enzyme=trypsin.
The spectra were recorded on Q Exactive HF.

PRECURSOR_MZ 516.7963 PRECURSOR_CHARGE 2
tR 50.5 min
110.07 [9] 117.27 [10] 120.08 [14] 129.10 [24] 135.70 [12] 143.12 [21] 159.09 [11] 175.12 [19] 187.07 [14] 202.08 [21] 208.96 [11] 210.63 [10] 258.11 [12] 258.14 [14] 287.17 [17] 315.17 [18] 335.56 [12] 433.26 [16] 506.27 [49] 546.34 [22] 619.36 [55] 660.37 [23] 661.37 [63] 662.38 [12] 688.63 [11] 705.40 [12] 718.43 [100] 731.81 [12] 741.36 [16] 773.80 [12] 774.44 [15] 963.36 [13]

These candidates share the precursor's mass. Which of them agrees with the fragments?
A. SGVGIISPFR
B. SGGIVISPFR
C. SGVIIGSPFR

B
Matching the b and y ions to the spectrum gives 3 for A, 6 for B and 2 for C.

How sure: high, 99%
Identified fragments: y_1 at 175.12, y_4 at 506.27, y_5 at 619.36, y_6 at 718.43, b_3 at 202.08, b_4 at 315.17, a_4 at 287.17, imm F at 120.08